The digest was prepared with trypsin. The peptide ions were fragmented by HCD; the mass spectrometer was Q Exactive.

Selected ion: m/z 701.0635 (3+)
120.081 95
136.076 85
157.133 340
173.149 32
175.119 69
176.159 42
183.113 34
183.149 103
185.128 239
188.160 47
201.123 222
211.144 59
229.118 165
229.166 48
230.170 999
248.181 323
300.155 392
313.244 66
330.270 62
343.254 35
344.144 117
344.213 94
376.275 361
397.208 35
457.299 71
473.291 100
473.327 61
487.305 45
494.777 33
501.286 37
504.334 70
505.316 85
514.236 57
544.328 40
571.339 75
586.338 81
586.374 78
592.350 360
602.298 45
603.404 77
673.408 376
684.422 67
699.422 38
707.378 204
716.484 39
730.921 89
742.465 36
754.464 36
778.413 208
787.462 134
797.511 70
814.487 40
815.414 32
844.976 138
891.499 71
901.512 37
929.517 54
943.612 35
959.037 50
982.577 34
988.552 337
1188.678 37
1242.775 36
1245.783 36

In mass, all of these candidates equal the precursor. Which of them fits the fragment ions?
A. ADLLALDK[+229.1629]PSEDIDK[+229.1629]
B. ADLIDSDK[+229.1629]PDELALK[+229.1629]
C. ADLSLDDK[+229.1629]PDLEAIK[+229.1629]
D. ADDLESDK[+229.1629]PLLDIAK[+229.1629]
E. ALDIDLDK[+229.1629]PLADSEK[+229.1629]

The answer is E, ALDIDLDK[+229.1629]PLADSEK[+229.1629]. The b and y ions that match come to 4 for A, 5 for B, 3 for C, 1 for D and 16 for E.

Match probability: 99%
Labelled peaks:
| m/z | ion |
|---|---|
| 376.275 | y1 |
| 505.316 | y2 |
| 592.350 | y3 |
| 707.378 | y4 |
| 778.413 | y5 |
| 891.499 | y6 |
| 988.552 | y7 |
| 494.777 | y7^2+ |
| 673.408 | y8^2+ |
| 730.921 | y9^2+ |
| 787.462 | y10^2+ |
| 844.976 | y11^2+ |
| 901.512 | y12^2+ |
| 959.037 | y13^2+ |
| 185.128 | b2 |
| 300.155 | b3 |
| 487.305 | y2-H2O |
| 157.133 | a2 |
| 183.149 | int(PL-CO) |
| 201.123 | int(LD-CO) |
| 211.144 | int(PL) |
| 229.118 | int(LD) |
| 344.144 | int(DID) |
| 397.208 | int(PLAD) |
| 473.291 | int(DK[+229.1629]) |
| 586.374 | int(LDK[+229.1629]) |
| 230.170 | intact tag |